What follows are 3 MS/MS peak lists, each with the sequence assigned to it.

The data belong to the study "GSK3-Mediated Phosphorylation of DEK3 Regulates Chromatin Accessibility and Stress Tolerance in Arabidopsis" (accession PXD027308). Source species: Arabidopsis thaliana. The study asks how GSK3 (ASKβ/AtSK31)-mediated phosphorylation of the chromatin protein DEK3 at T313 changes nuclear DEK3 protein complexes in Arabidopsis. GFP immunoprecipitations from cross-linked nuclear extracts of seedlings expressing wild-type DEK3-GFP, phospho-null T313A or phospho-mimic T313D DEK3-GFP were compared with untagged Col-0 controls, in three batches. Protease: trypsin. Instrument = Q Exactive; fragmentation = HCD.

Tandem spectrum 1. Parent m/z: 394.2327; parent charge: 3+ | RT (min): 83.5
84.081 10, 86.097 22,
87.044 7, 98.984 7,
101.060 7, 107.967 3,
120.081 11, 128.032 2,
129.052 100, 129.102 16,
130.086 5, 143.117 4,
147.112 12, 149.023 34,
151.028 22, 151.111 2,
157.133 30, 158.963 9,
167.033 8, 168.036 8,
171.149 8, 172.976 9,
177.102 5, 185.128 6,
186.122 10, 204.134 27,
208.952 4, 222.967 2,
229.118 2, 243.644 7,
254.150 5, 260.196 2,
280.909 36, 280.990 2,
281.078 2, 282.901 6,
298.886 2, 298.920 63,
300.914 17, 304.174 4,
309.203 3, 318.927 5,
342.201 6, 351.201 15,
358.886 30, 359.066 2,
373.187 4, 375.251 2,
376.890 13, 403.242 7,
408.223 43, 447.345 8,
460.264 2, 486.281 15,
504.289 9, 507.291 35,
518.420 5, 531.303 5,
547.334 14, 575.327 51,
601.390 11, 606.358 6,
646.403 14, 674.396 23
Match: RFVTAVVGFGK, 99%
Annotation: 147.112 (y1), 204.134 (y2), 351.201 (y3), 408.223 (y4), 507.291 (y5), 254.150 (y5++), 606.358 (y6), 304.174 (b2), 403.242 (b3), 504.289 (b4), 575.327 (b5), 674.396 (b6), 129.102 (y1-H2O), 130.086 (y1-NH3), 186.122 (y2-H2O), 486.281 (b4-H2O), 243.644 (b4-H2O++), 375.251 (a3), 547.334 (a5), 646.403 (a6), 84.081 (Imm-K-NH3), 120.081 (Imm-F)

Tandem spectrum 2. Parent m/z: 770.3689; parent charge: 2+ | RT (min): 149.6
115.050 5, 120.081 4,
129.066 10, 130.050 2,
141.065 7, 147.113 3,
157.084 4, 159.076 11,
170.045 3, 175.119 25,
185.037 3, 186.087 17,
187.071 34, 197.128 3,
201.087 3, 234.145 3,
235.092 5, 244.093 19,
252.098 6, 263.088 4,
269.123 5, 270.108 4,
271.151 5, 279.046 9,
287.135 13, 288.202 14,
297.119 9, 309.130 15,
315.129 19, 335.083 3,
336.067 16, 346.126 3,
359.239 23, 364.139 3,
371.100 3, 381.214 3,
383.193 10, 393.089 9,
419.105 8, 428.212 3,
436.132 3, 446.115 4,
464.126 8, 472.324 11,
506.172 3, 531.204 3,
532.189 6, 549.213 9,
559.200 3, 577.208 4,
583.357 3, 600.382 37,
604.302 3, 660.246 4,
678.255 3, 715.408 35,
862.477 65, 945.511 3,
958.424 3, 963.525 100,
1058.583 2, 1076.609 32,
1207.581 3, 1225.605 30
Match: AGGEC[+45.9877]LTFDQLALR, 90%
Annotation: 175.119 (y1), 288.202 (y2), 359.239 (y3), 472.324 (y4), 600.382 (y5), 715.408 (y6), 862.477 (y7), 963.525 (y8), 1076.609 (y9), 1225.605 (y10), 129.066 (b2), 186.087 (b3), 315.129 (b4), 464.126 (b5), 577.208 (b6), 678.255 (b7), 583.357 (y5-NH3), 945.511 (y8-H2O), 604.302 (y10-H2O++), 297.119 (b4-H2O), 446.115 (b5-H2O), 559.200 (b6-H2O), 660.246 (b7-H2O), 287.135 (a4), 436.132 (a5), 549.213 (a6), 115.050 (int GG), 159.076 (int GE-CO), 187.071 (int GE), 235.092 (int C[+45.9877]L-CO), 244.093 (int DQ), 263.088 (int C[+45.9877]L), 279.046 (int EC[+45.9877]), 336.067 (int GEC[+45.9877]), 393.089 (int GGEC[+45.9877]), 428.212 (int DQLA), 120.081 (Imm-F)

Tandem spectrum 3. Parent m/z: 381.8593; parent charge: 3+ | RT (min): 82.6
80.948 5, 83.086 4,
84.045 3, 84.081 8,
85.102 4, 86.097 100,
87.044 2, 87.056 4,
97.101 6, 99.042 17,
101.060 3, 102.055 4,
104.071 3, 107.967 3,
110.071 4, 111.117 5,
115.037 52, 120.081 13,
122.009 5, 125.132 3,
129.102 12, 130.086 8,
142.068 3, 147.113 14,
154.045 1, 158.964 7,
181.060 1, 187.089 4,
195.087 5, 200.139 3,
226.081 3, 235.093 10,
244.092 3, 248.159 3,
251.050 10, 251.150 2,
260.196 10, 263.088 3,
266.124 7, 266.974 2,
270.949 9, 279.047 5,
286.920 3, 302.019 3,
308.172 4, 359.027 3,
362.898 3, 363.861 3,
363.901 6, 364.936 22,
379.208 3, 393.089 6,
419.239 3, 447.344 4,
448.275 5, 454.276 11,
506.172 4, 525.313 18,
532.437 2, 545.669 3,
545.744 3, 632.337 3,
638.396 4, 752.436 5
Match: LC[+45.9877]ENIAGHLK, 90%
Annotation: 147.113 (y1), 260.196 (y2), 454.276 (y4), 525.313 (y5), 638.396 (y6), 752.436 (y7), 263.088 (b2), 506.172 (b4), 129.102 (y1-H2O), 130.086 (y1-NH3), 235.093 (a2), 266.124 (int AGH), 308.172 (int GHL), 379.208 (int IAGH), 393.089 (int C[+45.9877]EN), 84.045 (Imm-E-H2O), 84.081 (Imm-K-NH3), 86.097 (Imm-L/I), 87.056 (Imm-N), 102.055 (Imm-E), 110.071 (Imm-H)